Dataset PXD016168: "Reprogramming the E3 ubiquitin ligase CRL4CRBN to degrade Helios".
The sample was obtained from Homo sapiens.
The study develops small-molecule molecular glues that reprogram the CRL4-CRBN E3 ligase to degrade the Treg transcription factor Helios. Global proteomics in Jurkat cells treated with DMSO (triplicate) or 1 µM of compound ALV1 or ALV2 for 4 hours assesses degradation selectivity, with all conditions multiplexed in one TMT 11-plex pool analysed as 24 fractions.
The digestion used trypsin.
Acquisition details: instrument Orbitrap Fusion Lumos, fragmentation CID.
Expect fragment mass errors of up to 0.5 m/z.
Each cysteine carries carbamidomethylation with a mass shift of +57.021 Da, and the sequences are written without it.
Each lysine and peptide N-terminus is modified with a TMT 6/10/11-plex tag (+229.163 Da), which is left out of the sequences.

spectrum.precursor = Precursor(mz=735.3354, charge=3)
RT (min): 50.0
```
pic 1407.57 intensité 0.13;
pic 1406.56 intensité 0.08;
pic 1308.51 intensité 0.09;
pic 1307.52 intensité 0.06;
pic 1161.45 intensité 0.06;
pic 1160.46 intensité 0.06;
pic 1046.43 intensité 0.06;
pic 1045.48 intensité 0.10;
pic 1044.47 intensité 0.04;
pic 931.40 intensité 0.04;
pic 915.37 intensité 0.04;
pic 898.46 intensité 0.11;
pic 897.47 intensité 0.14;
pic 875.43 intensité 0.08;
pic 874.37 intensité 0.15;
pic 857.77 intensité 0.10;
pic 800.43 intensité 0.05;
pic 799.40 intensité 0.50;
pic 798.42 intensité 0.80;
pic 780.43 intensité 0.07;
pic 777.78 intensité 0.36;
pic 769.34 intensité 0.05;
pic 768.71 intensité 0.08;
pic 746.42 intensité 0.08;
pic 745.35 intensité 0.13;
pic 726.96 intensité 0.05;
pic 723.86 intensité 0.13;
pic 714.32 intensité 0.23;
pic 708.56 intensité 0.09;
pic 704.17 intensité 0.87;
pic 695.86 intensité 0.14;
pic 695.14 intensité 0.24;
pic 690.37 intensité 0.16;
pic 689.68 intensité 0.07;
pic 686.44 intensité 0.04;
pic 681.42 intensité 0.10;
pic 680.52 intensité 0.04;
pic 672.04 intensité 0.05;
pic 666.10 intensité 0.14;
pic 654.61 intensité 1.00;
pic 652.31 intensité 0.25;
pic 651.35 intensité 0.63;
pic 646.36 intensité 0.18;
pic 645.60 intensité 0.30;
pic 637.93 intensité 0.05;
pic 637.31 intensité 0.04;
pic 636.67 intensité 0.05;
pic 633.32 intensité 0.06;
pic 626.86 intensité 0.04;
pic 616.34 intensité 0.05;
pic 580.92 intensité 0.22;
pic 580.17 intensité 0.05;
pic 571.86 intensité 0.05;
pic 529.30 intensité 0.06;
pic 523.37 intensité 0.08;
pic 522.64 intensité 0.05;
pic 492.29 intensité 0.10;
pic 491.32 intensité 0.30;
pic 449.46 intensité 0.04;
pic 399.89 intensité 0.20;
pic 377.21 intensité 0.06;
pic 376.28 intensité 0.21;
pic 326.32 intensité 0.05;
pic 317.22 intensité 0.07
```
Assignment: SPDSEEGNDM[Oxidation]VFCDK (confidence 0.99)
Formula: C85[13C]8H144N20[15N]2O35S2
Error: +1.3 ppm
Intensity explained: 75%
From protein: Protein Jade-3 (JADE3, Q92613)
Explained peaks: 376.28 (y1) | 491.32 (y2) | 651.35 (y3) | 326.32 (y3^2+) | 798.42 (y4) | 399.89 (y4^2+) | 897.47 (y5) | 449.46 (y5^2+) | 1044.47 (y6) | 637.31 (y8^2+) | 666.10 (y9^2+) | 317.22 (b1) | 529.30 (b3) | 616.34 (b4) | 745.35 (b5) | 874.37 (b6) | 931.40 (b7) | 1045.48 (b8) | 1160.46 (b9) | 580.92 (b9^2+) | 1307.52 (b10) | 654.61 (b10^2+) | 1406.56 (b11) | 704.17 (b11^2+) | 777.78 (b12^2+) | 857.77 (b13^2+) | 633.32 (y3-H2O) | 780.43 (y4-H2O) | 645.60 (b10-H2O^2+) | 377.21 (y1 iso1) | 492.29 (y2 iso1) | 652.31 (y3 iso1) | 746.42 (b5 iso1) | 799.40 (y4 iso1) | 875.43 (b6 iso1) | 1046.43 (b8 iso1) | 1161.45 (b9 iso1)